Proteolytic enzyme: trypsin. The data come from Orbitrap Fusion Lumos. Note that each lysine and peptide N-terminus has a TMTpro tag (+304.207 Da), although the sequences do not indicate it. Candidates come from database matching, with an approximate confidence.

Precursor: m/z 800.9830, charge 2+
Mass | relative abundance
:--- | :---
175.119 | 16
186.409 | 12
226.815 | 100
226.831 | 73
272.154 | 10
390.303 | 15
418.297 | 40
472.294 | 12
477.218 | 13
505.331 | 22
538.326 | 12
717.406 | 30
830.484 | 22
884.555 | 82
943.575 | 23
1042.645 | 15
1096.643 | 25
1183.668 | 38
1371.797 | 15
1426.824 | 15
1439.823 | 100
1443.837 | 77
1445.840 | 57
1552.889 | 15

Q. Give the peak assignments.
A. y1 (175.119) | a1 (390.303) | b1 (418.297) | b2 (505.331) | internal PDLLV (538.326) | b4 (717.406) | b5 (830.484) | y8 (884.555) | b6 (943.575) | b7 (1042.645) | y10 (1096.643) | y11 (1183.668)

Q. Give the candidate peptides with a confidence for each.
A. LSPDLLVVLGDR
Certainty: 99%

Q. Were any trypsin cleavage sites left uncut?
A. None present.

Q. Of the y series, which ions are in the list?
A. y1, y8, y10 and y11.